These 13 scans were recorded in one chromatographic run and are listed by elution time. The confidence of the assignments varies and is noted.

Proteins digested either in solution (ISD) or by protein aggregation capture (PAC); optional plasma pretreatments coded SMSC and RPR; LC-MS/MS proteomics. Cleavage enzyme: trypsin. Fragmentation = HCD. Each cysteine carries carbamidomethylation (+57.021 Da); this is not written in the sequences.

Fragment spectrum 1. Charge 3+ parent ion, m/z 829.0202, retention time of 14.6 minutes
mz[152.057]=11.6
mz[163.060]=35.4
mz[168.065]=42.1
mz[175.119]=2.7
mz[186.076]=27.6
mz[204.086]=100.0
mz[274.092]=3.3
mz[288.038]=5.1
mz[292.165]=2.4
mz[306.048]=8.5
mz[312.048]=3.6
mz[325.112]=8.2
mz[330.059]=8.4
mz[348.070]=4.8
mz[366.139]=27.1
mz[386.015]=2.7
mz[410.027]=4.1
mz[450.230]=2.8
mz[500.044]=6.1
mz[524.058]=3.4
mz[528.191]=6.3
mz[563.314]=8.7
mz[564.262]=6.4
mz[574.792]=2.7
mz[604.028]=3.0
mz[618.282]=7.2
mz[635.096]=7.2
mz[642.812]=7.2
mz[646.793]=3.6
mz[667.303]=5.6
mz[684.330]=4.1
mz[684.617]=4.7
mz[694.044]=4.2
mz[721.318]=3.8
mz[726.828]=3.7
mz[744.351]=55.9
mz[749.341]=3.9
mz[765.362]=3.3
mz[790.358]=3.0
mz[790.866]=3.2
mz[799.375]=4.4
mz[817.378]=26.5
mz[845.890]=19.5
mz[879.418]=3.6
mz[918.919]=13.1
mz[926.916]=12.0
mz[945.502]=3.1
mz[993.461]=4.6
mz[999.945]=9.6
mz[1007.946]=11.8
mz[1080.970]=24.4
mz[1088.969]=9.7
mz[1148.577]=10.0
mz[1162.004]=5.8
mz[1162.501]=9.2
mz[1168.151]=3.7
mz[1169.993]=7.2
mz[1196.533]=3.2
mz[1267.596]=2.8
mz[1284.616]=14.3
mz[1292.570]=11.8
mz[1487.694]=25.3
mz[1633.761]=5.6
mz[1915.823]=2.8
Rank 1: YKN[Glycan:HexNAc2Hex4Fuc1]NSDISSTR (probable, 90%)
Calculated mass: 2484.0385 Da
Precursor error: +0.1 ppm
Explained intensity: 63%
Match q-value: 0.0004
Order not shown by the fragments: Y1-K2, N4-D6, S8-T10
Assigned peaks: 204.09 [HexNAc oxonium] | 744.35 [Y1^2+] | 168.07 [HexNAc-2H2O oxonium] | 186.08 [HexNAc-H2O oxonium] | 366.14 [HexHexNAc oxonium] | 817.38 [b7-18] | 1487.69 [Y1] | 845.89 [Y2^2+] | 1284.62 [Y0] | 918.92 [Y2+Fuc^2+] | 926.92 [Y3^2+] | 1007.95 [Y4^2+] | 1088.97 [Y5^2+] | 563.31 [y5] | 618.28 [Y3^3+] | 642.81 [Y0^2+] | 564.26 [Y2^3+] | 528.19 [Hex2HexNAc oxonium] | 1633.76 [Y1+Fuc] | 993.46 [y9] | 879.42 [y8] | 450.23 [y4] | 175.12 [y1] | 292.17 [b2]

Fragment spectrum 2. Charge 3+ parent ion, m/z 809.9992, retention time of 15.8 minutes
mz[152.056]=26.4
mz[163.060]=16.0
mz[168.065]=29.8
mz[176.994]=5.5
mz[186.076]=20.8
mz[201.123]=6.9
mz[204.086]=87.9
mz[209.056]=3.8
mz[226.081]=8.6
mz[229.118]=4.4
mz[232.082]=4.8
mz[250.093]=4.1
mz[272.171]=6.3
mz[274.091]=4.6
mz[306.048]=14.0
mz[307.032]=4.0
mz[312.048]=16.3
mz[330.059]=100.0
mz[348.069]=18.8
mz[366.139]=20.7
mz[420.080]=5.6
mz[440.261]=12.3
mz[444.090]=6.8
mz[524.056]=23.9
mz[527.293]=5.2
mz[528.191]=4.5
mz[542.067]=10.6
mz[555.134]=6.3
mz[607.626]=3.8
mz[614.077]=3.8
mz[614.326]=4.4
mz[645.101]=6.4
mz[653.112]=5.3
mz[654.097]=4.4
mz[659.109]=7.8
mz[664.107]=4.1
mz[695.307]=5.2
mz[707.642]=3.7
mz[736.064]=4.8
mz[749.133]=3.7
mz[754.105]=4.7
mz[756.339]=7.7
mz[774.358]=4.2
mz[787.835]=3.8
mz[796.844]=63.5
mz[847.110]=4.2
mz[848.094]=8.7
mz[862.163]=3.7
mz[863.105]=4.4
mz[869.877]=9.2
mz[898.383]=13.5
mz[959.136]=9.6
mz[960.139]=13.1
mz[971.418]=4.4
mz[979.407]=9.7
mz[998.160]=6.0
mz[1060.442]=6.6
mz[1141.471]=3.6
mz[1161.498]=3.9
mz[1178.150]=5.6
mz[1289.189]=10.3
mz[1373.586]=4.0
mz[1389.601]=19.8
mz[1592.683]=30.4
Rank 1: VESGEN[Glycan:HexNAc2Hex3Fuc1]CSSPAPR (probable, 90%)
Calculated mass: 2426.9742 Da
Precursor error: +0.7 ppm
Explained intensity: 49%
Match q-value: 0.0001
Order not shown by the fragments: V1-E2, S3-N6, P10-A11, P12-R13
Assigned peaks: 204.09 [HexNAc oxonium] | 796.84 [Y1^2+] | 1592.68 [Y1] | 168.07 [HexNAc-2H2O oxonium] | 186.08 [HexNAc-H2O oxonium] | 366.14 [HexHexNAc oxonium] | 1389.60 [Y0] | 898.38 [Y2^2+] | 440.26 [y4] | 979.41 [Y3^2+] | 869.88 [Y1+Fuc^2+] | 756.34 [y7-18] | 201.12 [a2] | 1060.44 [Y4^2+] | 272.17 [y2] | 695.31 [Y0^2+] | 527.29 [y5] | 528.19 [Hex2HexNAc oxonium] | 614.33 [y6] | 971.42 [Y2+Fuc^2+] | 229.12 [b2] | 774.36 [y7] | 1161.50 [y11] | 1141.47 [Y5^2+]

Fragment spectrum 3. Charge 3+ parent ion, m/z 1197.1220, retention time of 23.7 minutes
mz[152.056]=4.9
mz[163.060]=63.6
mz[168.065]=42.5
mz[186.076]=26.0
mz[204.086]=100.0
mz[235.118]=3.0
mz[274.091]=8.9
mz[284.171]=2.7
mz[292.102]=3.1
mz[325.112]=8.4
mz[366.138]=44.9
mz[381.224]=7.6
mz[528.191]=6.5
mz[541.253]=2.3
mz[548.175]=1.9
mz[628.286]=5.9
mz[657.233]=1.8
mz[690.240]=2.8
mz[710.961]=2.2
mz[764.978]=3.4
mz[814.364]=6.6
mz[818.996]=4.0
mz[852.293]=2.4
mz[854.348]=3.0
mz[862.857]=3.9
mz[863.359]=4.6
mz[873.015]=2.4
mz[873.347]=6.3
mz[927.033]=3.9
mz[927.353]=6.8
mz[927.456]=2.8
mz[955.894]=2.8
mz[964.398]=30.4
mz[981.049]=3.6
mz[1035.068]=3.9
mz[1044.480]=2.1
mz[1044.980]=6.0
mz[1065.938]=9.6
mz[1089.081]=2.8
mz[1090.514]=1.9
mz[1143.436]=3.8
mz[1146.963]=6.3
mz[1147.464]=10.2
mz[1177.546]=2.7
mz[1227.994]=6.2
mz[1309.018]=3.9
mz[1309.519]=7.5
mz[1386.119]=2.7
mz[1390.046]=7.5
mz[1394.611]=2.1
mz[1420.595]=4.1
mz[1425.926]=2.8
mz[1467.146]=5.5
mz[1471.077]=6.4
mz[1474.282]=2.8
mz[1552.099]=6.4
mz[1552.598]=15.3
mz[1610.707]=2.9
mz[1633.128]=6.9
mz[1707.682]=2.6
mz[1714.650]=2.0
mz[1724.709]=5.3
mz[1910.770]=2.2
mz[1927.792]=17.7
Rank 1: CSGNESYLWSCPHK plus an N-glycan near 1865 Da; its composition is open (probable, 90%)
Assigned peaks: 204.09 [HexNAc oxonium] | 366.14 [HexHexNAc oxonium] | 168.07 [HexNAc-2H2O oxonium] | 964.40 [Y1^2+] | 186.08 [HexNAc-H2O oxonium] | 1927.79 [Y1] | 1147.46 [Y3^2+ isotope] | 1065.94 [Y2^2+] | 381.22 [y3] | 1309.52 [Y5^2+ isotope] | 814.36 [y6] | 528.19 [Hex2HexNAc oxonium] | 873.35 [Y5^3+ isotope] | 1146.96 [Y3^2+] | 1227.99 [Y4^2+] | 628.29 [y5] | 1724.71 [Y0] | 863.36 [Y0^2+ isotope] | 819.00 [Y4^3+] | 1309.02 [Y5^2+] | 862.86 [Y0^2+] | 764.98 [Y3^3+] | 235.12 [int PH] | 927.46 [y7] | 284.17 [y2] | 1177.55 [y9] | 873.02 [Y5^3+] | 541.25 [y4] | 710.96 [Y2^3+] | 548.18 [b5] | 1090.51 [y8]

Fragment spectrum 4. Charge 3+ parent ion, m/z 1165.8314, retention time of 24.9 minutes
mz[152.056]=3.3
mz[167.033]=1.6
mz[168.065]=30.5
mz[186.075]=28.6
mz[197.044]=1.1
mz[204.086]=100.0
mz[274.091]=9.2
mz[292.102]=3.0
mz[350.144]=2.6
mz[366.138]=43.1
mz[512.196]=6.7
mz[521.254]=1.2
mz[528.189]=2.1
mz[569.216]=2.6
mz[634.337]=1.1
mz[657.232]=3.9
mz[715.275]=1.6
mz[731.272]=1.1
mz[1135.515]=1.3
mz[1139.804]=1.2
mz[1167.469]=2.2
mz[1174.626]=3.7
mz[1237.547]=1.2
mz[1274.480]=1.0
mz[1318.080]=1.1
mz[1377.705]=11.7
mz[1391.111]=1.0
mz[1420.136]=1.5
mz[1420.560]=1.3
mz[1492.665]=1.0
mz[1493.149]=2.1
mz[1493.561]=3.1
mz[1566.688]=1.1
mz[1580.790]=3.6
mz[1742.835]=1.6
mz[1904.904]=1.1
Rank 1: IVDVNLTSEGK with an N-glycan of about 2321 Da, composition not settled (probable, 90%)
Assigned peaks: 204.09 [HexNAc oxonium] | 366.14 [HexHexNAc oxonium] | 168.07 [HexNAc-2H2O oxonium] | 186.08 [HexNAc-H2O oxonium] | 1377.71 [Y1] | 512.20 [HexHexNAcFuc oxonium] | 1174.63 [Y0] | 1580.79 [Y2] | 528.19 [Hex2HexNAc oxonium] | 1742.84 [Y3] | 521.25 [y5] | 634.34 [y6] | 1904.90 [Y4]

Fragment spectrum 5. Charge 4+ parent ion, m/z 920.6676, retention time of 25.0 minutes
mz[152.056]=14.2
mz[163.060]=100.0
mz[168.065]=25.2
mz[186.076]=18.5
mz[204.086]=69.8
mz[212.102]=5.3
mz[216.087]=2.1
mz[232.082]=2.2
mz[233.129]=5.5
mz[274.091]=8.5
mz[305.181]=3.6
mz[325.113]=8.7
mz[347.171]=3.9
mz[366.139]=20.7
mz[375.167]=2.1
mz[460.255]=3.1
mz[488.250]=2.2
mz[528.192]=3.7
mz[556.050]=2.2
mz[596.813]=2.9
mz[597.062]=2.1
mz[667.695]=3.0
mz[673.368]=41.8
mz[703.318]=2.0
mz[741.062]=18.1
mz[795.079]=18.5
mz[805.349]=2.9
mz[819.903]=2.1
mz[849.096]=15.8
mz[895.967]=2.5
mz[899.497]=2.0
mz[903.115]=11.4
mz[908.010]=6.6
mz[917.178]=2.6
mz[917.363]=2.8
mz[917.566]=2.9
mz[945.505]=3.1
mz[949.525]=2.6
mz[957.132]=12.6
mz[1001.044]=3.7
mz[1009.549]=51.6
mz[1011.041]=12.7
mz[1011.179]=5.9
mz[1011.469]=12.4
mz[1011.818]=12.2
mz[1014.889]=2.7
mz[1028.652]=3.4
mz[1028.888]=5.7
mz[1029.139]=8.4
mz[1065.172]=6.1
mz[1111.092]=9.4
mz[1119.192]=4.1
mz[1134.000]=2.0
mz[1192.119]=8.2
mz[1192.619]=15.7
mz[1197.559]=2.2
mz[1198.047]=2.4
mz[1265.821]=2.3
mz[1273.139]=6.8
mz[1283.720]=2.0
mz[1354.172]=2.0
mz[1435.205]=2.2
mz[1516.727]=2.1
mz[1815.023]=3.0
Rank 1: no peptide assigned

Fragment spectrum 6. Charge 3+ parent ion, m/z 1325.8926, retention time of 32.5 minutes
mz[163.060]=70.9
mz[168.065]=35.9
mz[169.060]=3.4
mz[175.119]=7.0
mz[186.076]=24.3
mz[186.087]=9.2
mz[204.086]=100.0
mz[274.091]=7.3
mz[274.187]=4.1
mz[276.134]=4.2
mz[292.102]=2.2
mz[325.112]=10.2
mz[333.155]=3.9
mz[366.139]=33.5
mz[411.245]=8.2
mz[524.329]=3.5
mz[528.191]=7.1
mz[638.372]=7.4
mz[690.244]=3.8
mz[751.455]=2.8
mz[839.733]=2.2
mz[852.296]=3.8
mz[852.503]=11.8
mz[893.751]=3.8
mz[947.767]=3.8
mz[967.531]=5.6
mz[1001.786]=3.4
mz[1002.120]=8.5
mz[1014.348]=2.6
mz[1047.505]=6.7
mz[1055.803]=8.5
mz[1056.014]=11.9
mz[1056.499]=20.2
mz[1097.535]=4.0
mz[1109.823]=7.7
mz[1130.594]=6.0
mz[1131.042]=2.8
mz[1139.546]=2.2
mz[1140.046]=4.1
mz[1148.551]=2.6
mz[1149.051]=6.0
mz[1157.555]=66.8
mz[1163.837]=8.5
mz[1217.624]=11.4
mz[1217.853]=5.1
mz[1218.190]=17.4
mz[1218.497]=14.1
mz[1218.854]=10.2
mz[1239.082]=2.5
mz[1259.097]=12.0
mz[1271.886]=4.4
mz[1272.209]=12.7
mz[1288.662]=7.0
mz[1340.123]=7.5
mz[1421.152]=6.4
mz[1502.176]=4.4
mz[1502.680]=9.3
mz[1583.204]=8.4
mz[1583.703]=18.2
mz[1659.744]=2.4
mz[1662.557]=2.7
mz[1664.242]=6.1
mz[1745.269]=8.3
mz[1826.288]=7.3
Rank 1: GQFQTFNASYDTINLHVR, glycosylated (about 1865 Da of glycan, composition uncertain) (probable, 90%)
Assigned peaks: 204.09 [HexNAc oxonium] | 1157.56 [Y1^2+] | 168.07 [HexNAc-2H2O oxonium] | 366.14 [HexHexNAc oxonium] | 186.08 [HexNAc-H2O oxonium] | 1259.10 [Y2^2+] | 1056.01 [Y0^2+] | 852.50 [y7] | 1217.62 [y10] | 1502.68 [Y5^2+ isotope] | 186.09 [b2] | 1002.12 [Y5^3+ isotope] | 411.25 [y3] | 1340.12 [Y3^2+] | 638.37 [y5] | 528.19 [Hex2HexNAc oxonium] | 1288.66 [y11] | 175.12 [y1] | 1421.15 [Y4^2+] | 1130.59 [y9] | 967.53 [y8] | 1502.18 [Y5^2+] | 276.13 [int QF] | 274.19 [y2] | 333.16 [b3] | 893.75 [Y3^3+] | 947.77 [Y4^3+] | 524.33 [y4] | 169.06 [b2-17] | 1001.79 [Y5^3+] | 751.46 [y6] | 839.73 [Y2^3+]

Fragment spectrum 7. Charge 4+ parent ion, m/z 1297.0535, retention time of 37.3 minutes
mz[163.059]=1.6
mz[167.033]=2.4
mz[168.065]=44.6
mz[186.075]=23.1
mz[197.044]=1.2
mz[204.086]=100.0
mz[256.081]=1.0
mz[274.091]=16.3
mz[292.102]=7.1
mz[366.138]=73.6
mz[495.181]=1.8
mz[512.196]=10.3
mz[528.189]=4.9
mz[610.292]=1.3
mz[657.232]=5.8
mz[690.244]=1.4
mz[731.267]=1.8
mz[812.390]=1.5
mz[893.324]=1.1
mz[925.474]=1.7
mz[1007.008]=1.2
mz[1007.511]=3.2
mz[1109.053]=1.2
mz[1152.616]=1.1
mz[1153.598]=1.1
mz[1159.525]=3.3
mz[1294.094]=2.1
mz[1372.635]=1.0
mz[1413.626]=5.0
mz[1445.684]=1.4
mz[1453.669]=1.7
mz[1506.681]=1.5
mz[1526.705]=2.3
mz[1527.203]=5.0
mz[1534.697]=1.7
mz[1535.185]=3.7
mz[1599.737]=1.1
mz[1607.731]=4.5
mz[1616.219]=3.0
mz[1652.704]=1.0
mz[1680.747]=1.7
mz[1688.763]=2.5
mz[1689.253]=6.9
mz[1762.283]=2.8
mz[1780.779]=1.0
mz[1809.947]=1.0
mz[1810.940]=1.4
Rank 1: LNDTTLQVLNTWYTK carrying about 3373 Da of N-glycan of unsettled composition, taking the precursor as the M+2 isotope peak (probable, 90%)
Assigned peaks: 204.09 [HexNAc oxonium] | 366.14 [HexHexNAc oxonium] | 168.07 [HexNAc-2H2O oxonium] | 186.08 [HexNAc-H2O oxonium] | 274.09 [NeuAc-H2O oxonium] | 512.20 [HexHexNAcFuc oxonium] | 292.10 [NeuAc oxonium] | 657.23 [HexHexNAcNeuAc oxonium] | 528.19 [Hex2HexNAc oxonium] | 1007.51 [y8-17] | 925.47 [y7] | 812.39 [y6] | 1810.94 [Y0 isotope] | 1007.01 [Y1^2+] | 1152.62 [y9] | 1809.95 [Y0]

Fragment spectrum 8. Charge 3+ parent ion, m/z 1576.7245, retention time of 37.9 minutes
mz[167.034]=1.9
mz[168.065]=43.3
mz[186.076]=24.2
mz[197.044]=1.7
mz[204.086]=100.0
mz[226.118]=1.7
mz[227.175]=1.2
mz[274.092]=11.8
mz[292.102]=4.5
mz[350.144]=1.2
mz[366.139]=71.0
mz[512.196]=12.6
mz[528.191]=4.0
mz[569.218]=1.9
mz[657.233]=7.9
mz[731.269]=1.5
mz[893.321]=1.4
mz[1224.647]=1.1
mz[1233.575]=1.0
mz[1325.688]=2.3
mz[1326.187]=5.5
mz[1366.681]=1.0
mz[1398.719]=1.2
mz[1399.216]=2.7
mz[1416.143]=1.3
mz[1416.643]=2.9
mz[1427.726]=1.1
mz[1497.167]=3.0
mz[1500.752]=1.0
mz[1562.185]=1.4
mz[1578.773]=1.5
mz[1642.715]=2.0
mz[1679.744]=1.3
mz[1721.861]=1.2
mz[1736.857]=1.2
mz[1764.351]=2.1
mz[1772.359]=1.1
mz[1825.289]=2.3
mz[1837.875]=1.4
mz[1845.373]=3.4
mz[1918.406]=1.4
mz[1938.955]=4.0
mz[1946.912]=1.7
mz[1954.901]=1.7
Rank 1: not identified

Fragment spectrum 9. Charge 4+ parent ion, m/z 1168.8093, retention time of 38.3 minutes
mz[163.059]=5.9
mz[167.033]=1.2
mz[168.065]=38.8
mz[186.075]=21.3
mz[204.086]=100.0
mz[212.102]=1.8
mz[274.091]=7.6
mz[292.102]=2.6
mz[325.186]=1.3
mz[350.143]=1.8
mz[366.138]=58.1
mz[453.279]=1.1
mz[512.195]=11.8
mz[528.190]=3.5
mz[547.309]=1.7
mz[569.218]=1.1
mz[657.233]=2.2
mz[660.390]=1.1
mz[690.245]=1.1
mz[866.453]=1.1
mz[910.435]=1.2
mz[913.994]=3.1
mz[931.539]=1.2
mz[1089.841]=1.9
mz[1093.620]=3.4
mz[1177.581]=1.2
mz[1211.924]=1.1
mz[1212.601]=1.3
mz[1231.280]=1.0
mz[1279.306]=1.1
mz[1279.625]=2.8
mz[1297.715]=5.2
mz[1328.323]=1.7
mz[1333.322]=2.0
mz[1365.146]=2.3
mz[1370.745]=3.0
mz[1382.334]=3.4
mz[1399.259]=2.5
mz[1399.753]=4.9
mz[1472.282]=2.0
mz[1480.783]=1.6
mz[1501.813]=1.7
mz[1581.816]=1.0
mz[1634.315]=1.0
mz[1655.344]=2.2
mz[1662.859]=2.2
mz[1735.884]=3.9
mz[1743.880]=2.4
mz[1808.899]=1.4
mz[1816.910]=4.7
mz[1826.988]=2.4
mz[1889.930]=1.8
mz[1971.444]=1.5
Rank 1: IIEGEPNLKVPGNVTAVLGETLK, glycosylated (about 2280 Da of glycan, composition uncertain), taking the precursor as the M+1 isotope peak (probable, 90%)
Assigned peaks: 204.09 [HexNAc oxonium] | 366.14 [HexHexNAc oxonium] | 168.07 [HexNAc-2H2O oxonium] | 186.08 [HexNAc-H2O oxonium] | 512.20 [HexHexNAcFuc oxonium] | 1297.72 [Y1^2+] | 1399.75 [Y2^2+ isotope] | 528.19 [Hex2HexNAc oxonium] | 1093.62 [b10] | 1370.75 [Y1+Fuc^2+] | 1399.26 [Y2^2+] | 1472.28 [Y2+Fuc^2+] | 212.10 [int PN] | 547.31 [y5] | 325.19 [int PNL] | 931.54 [y9] | 660.39 [y6] | 866.45 [b8] | 453.28 [int PNLK]

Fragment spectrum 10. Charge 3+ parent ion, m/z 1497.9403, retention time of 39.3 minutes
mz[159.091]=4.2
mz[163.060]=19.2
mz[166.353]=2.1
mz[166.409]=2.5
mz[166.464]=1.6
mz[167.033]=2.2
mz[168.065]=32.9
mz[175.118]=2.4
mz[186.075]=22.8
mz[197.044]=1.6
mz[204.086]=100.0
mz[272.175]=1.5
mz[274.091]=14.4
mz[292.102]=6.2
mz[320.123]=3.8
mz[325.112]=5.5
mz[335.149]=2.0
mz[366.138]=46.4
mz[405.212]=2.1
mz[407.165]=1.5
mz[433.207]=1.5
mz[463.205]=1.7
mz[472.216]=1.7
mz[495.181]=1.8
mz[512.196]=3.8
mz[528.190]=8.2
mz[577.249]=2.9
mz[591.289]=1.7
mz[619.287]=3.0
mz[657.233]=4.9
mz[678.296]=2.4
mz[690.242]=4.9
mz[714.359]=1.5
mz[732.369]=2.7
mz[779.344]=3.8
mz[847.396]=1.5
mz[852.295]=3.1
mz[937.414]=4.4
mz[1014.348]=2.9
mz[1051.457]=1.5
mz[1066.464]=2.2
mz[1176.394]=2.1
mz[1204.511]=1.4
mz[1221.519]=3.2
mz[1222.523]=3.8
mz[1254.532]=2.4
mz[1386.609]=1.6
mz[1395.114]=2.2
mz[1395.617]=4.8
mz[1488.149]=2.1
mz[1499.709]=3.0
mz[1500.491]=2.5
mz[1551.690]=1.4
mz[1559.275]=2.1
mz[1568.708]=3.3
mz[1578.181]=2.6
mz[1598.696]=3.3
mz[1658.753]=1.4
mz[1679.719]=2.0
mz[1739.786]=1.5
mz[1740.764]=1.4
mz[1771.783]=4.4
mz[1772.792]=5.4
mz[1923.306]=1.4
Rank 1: not identified

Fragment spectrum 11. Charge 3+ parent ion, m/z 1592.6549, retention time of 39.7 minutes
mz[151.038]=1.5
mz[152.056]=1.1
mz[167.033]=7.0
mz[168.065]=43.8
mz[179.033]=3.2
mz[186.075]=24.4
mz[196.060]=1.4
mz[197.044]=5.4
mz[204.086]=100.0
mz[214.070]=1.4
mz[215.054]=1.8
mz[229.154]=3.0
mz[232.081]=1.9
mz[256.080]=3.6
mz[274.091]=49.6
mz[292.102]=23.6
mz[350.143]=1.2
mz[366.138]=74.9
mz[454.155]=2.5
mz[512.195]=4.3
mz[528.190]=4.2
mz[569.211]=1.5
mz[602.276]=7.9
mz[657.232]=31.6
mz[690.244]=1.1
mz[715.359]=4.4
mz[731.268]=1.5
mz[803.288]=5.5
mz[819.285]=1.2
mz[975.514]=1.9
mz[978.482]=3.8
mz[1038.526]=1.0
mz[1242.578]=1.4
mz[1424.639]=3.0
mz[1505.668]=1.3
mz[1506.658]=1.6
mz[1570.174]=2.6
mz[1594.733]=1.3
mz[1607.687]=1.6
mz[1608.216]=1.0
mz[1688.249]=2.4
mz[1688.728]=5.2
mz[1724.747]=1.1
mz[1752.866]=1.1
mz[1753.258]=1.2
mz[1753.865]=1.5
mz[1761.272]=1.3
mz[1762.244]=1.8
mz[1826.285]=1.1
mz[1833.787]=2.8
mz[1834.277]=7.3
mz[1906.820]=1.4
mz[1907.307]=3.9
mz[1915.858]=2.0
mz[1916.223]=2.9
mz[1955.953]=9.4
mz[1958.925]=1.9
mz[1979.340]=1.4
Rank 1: YTGNASALFILPDQDK, glycosylated (about 3023 Da of glycan, composition uncertain) (probable, 90%)
Assigned peaks: 204.09 [HexNAc oxonium] | 366.14 [HexHexNAc oxonium] | 274.09 [NeuAc-H2O oxonium] | 168.07 [HexNAc-2H2O oxonium] | 657.23 [HexHexNAcNeuAc oxonium] | 186.08 [HexNAc-H2O oxonium] | 292.10 [NeuAc oxonium] | 1955.95 [Y1] | 602.28 [y5] | 715.36 [y6] | 528.19 [Hex2HexNAc oxonium] | 978.48 [Y1^2+] | 975.51 [y8] | 1753.87 [Y0 isotope] | 1752.87 [Y0] | 1038.53 [b10]

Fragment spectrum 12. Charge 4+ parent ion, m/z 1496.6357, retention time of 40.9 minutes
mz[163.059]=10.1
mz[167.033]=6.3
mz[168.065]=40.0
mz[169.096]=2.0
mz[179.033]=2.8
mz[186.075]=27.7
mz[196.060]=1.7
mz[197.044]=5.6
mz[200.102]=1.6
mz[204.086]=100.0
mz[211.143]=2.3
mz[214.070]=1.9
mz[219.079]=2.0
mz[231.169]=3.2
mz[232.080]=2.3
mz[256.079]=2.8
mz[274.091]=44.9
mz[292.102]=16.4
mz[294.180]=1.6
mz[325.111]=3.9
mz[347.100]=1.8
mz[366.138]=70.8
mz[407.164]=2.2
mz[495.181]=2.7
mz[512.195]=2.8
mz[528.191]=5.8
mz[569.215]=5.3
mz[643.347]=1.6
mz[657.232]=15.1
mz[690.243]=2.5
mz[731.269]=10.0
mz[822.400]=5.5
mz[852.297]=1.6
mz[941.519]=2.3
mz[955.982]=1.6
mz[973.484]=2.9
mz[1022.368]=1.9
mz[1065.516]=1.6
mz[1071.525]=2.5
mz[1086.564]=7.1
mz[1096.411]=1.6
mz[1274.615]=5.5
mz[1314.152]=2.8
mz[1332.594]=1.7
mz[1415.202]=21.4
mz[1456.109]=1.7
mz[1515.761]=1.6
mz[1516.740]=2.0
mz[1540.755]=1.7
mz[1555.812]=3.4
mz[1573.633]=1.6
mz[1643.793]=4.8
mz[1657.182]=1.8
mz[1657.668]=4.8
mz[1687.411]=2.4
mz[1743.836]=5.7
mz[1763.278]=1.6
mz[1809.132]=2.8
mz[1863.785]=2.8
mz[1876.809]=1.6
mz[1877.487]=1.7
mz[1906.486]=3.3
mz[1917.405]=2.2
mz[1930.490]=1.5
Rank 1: M[Oxidation]ATPLLMQALPMGALPQGPMQNATK with an N-glycan of about 3356 Da, composition not settled, taking the precursor as the M+1 isotope peak (probable, 90%)
Assigned peaks: 204.09 [HexNAc oxonium] | 366.14 [HexHexNAc oxonium] | 274.09 [NeuAc-H2O oxonium] | 168.07 [HexNAc-2H2O oxonium] | 186.08 [HexNAc-H2O oxonium] | 1415.20 [Y1^2+] | 292.10 [NeuAc oxonium] | 657.23 [HexHexNAcNeuAc oxonium] | 1086.56 [b10] | 528.19 [Hex2HexNAc oxonium] | 1555.81 [b15] | 973.48 [b9] | 512.20 [HexHexNAcFuc oxonium] | 1071.53 [y10] | 211.14 [int PL] | 1516.74 [Y2^2+] | 219.08 [b2] | 1540.76 [y15] | 643.35 [b6] | 200.10 [int QA] | 1065.52 [Y3^3+]

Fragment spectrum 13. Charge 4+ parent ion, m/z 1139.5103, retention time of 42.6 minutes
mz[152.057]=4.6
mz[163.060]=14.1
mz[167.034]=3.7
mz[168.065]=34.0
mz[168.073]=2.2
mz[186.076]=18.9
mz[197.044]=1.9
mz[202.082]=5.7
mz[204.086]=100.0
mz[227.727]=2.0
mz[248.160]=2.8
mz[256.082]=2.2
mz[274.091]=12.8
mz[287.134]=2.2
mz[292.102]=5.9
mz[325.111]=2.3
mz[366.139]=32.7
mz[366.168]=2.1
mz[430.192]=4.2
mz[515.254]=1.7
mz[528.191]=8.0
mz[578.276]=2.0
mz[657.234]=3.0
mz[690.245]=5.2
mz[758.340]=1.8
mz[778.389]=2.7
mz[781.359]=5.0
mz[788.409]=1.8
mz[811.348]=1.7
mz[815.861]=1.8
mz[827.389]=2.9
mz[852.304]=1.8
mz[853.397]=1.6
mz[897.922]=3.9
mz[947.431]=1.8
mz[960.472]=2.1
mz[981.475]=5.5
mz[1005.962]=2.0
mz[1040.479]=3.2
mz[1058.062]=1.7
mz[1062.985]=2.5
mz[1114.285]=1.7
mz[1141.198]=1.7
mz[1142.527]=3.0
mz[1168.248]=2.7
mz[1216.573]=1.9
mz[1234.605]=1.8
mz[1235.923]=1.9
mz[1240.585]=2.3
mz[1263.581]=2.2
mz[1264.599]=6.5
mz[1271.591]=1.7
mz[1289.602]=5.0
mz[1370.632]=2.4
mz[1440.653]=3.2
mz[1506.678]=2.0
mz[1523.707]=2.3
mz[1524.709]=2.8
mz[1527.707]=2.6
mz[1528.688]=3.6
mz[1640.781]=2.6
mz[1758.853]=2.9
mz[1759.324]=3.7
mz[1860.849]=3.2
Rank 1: not identified